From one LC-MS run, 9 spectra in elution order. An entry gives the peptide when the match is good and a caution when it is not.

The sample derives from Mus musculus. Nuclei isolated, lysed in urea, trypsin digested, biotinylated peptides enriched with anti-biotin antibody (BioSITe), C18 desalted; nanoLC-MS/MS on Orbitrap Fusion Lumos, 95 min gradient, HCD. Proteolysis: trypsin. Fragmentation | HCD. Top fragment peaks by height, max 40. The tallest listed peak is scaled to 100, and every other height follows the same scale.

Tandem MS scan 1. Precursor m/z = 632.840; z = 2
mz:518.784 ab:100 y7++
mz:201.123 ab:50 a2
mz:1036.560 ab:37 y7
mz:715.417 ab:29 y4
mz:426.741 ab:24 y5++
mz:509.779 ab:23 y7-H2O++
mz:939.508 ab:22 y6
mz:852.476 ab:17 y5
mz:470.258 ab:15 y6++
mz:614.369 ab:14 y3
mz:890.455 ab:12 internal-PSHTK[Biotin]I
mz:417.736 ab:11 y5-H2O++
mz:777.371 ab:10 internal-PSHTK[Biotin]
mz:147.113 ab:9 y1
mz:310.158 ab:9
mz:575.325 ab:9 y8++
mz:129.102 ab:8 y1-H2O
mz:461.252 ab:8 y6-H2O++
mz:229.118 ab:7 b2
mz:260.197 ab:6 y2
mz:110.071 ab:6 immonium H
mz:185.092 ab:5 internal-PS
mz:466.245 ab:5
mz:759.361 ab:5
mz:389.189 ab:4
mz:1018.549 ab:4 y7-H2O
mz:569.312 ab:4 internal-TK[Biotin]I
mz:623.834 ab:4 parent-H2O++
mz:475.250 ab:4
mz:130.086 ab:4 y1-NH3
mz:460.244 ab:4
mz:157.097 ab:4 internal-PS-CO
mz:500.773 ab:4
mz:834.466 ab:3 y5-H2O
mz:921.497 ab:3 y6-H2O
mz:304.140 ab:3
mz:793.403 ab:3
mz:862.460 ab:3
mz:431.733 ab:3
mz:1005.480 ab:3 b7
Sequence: DLPSHTK[Biotin]IK, 0.90
Cleavages seen: 8 of 8
Source protein: Spliceosome-associated protein CWC15 homolog (Cwc15, Q9JHS9)
Residues: 34-42
Observed mass: 1263.665 Da

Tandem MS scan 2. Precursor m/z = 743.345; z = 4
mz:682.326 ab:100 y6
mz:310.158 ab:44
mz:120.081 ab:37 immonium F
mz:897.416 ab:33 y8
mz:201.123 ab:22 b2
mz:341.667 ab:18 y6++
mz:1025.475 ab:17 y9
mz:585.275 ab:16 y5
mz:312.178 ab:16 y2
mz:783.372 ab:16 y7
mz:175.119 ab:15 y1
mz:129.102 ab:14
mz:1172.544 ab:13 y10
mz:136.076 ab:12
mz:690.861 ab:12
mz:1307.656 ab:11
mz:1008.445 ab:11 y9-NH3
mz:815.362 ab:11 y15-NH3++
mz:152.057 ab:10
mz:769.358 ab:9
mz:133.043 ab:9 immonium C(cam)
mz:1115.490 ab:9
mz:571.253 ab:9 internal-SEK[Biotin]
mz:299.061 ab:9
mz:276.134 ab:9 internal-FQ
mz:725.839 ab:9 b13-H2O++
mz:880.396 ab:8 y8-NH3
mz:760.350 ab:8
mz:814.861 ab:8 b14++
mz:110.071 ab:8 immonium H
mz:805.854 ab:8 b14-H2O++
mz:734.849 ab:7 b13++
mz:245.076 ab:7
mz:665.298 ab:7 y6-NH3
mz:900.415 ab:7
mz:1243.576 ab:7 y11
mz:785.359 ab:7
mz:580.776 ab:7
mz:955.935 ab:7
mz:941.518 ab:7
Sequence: LSEK[Biotin]PARGGDSGSC[Carbamidomethyl]VAFQNTPGSEHR, 0.35
Observed mass: 2969.351 Da

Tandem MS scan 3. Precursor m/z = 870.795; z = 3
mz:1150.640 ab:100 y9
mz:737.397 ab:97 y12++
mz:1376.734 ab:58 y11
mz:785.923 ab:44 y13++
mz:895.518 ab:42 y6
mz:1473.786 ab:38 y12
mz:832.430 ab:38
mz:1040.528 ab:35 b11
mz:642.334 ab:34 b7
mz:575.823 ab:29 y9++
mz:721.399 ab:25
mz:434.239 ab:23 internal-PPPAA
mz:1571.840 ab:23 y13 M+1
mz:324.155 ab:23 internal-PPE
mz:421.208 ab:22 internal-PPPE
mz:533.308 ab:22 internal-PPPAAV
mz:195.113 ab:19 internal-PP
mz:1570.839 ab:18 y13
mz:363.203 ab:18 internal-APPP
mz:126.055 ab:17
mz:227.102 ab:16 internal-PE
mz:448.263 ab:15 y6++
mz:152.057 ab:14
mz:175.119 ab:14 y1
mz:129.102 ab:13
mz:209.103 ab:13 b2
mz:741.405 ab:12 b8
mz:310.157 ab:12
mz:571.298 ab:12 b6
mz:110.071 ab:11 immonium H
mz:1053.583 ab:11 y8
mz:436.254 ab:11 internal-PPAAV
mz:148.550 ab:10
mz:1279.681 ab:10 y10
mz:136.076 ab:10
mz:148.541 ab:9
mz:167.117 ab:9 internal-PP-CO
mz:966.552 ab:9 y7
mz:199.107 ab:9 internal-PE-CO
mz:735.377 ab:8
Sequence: HAPPPAAVNGQPPPEPSAPAK[Biotin]VVR, 0.85
Cleavages seen: 13 of 23
Source protein: La-related protein 1 (Larp1, Q6ZQ58)
Residues: 105-128
Observed mass: 2609.363 Da

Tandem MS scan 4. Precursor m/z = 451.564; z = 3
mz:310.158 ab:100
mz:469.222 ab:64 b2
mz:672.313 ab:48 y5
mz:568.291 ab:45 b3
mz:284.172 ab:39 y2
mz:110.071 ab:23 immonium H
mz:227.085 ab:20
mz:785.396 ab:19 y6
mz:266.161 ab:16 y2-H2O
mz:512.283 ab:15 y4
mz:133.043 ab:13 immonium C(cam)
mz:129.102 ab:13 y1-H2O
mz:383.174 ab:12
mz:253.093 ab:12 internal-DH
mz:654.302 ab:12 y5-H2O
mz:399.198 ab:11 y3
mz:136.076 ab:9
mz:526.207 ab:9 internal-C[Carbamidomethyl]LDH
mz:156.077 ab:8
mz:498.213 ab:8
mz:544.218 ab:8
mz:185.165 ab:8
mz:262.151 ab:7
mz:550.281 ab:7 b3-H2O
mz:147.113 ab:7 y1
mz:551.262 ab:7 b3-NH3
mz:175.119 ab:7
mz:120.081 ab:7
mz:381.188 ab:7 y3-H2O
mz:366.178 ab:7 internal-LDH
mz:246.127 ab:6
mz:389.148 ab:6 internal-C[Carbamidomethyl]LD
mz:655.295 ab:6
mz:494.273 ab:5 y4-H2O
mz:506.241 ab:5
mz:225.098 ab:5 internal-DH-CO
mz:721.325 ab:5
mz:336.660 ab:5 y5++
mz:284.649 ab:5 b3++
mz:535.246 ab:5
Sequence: NK[Biotin]VIC[Carbamidomethyl]LDHK, 0.85
Cleavages seen: 7 of 8
Source protein: Sentrin-specific protease 7 (Senp7, Q8BUH8)
Residues: 65-73
Observed mass: 1351.670 Da

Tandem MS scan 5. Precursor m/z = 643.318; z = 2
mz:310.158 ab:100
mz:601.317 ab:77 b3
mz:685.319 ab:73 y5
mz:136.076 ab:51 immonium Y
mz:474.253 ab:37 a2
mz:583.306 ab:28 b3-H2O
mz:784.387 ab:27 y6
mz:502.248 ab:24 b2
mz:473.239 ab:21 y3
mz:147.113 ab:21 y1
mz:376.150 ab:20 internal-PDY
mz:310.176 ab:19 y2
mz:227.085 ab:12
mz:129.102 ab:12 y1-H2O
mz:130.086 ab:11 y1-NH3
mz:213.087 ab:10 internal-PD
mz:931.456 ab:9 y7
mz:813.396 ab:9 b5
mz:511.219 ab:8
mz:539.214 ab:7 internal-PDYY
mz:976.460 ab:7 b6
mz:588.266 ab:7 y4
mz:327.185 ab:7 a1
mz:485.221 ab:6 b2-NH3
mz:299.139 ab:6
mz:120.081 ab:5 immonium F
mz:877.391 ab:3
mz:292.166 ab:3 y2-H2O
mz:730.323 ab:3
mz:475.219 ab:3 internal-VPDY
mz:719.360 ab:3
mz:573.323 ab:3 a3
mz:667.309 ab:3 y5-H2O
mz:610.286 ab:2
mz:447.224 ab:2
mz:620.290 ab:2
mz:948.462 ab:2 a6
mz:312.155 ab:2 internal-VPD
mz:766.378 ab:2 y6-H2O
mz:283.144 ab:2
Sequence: K[Biotin]FVPDYYK, 0.90
Cleavages seen: 7 of 7
Source protein: Transcription initiation factor TFIID subunit 1 (Taf1, Q80UV9)
Residues: 1556-1563
Observed mass: 1284.621 Da

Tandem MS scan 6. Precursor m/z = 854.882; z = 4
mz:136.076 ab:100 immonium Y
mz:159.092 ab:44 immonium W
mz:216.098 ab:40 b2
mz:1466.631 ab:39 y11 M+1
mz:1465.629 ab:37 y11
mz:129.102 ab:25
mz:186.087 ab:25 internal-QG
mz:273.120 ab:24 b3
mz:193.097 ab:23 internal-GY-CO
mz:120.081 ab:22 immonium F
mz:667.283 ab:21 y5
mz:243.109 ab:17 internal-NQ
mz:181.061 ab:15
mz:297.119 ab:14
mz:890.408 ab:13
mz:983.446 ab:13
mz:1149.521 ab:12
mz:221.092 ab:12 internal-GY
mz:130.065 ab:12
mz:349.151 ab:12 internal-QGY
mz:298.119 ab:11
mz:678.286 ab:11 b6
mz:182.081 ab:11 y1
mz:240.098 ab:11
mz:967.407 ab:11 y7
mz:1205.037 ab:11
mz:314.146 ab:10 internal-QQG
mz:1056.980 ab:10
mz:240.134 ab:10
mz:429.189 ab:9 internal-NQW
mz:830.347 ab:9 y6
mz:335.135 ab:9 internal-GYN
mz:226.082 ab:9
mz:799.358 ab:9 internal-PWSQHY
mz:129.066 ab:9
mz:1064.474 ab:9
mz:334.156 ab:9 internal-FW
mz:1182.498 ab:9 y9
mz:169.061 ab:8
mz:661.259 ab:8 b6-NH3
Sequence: SQGYNQWQQGQFWGQKPWSQHYHQGYY, 0.90
Cleavages seen: 9 of 26
Source protein: Heterogeneous nuclear ribonucleoprotein U (Hnrnpu, Q8VEK3)
Residues: 774-800
Observed mass: 3415.499 Da
Specificity: one end was not made by the enzyme

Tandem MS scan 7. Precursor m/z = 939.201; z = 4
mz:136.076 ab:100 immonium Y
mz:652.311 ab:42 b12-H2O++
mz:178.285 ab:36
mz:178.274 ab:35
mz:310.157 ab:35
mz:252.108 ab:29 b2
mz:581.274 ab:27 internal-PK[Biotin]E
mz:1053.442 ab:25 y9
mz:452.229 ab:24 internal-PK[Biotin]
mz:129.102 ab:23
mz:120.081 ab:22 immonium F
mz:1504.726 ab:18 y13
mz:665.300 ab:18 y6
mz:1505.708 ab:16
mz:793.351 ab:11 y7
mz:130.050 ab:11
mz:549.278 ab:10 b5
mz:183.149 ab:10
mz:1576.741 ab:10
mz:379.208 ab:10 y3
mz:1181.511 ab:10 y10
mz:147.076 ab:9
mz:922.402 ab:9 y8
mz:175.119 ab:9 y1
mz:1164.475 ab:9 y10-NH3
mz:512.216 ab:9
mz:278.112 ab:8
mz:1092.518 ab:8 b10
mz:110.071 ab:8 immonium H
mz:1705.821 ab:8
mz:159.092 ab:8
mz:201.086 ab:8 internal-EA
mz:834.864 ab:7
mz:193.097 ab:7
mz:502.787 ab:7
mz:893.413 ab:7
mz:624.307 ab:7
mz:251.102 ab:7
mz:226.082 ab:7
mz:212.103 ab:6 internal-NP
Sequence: HNPTVTGQQEQTYLPK[Biotin]EAPILQMEQNGDFGR as its M+1 isotope, 0.40
Observed mass: 3752.775 Da (M+1 peak)

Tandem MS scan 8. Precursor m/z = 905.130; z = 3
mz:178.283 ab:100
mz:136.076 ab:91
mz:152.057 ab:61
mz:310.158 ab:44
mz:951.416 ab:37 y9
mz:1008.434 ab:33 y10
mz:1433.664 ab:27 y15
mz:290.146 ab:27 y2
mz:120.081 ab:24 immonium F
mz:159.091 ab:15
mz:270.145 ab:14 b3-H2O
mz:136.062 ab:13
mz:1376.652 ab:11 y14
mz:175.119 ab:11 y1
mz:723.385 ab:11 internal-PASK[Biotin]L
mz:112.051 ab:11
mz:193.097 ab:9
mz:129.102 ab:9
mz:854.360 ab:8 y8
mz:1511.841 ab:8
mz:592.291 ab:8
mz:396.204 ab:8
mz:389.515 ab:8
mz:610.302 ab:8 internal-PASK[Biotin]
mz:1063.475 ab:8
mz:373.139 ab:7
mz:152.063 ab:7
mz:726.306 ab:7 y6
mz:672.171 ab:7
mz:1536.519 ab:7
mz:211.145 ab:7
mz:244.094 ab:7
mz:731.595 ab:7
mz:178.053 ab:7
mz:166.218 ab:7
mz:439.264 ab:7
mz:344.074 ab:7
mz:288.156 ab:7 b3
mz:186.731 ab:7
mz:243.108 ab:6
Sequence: SSIVGLPASK[Biotin]LGGPTLGPGAFSSDDR as its M+1 isotope, 0.40
Observed mass: 2712.368 Da (M+1 peak)

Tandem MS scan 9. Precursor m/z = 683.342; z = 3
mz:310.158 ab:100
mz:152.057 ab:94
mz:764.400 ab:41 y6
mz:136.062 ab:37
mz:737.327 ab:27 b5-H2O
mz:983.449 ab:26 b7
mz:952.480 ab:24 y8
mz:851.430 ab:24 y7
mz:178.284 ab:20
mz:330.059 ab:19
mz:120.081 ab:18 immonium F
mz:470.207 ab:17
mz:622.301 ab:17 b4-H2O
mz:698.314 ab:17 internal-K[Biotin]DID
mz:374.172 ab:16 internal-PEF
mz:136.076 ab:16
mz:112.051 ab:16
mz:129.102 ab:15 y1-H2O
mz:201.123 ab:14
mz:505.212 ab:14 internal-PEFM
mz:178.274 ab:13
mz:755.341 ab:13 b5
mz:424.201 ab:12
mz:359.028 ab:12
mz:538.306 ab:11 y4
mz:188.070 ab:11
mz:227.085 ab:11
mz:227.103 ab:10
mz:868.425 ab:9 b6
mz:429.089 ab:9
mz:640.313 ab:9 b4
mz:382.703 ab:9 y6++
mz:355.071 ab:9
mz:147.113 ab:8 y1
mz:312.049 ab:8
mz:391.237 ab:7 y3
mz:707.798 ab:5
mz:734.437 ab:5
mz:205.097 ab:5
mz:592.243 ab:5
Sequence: EGVK[Biotin]DIDITSPEFMIK, 0.80
Observed mass: 2047.004 Da